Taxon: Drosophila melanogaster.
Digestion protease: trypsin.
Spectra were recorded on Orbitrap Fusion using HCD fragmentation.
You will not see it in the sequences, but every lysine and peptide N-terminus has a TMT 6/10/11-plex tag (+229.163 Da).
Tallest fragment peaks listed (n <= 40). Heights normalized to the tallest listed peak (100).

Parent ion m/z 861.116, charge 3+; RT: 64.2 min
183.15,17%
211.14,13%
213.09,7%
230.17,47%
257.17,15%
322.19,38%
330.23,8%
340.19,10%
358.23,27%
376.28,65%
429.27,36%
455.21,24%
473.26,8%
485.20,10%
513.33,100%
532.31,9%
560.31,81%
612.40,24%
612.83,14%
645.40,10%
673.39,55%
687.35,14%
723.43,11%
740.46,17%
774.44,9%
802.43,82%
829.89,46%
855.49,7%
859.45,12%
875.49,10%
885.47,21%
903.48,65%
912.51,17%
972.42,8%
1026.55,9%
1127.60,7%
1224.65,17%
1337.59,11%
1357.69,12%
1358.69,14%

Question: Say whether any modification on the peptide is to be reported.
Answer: The answer is no.

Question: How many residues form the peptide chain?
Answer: A total of 19 residues.

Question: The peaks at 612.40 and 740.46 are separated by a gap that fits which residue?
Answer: Taking the difference yields 128.06, in agreement with glutamine (Q), residue mass 128.06.

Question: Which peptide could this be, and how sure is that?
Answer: QAMIETPLEDPTNGDQVHK
P(correct): 0.99
Alternative assignments: -

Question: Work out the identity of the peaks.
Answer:
ion	m/z
PL-CO internal	183.15
PL internal	211.14
DP internal	213.09
intact tag	230.17
y2 2+	257.17
a1	330.23
PLE internal	340.19
b1	358.23
y1	376.28
b2	429.27
PLED internal	455.21
PTNGD internal	485.20
y2	513.33
a3	532.31
b3	560.31
y3	612.40
y9 2+	612.83
a4	645.40
b4	673.39
y4-NH3	723.43
y4	740.46
a5	774.44
b5	802.43
y5	855.49
a6	875.49
b6-H2O	885.47
b6	903.48
y6	912.51
y7	1026.55
y8	1127.60
y9	1224.65
b10	1357.69
b10 isotope	1358.69

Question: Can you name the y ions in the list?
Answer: y1, y2, y3, y4, y5, y6, y7, y8 and y9.

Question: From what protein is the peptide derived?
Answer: V-type proton ATPase subunit a (Vha100-1, Q9XZ10), residues 224 to 242.

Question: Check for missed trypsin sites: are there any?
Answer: Zero missed sites.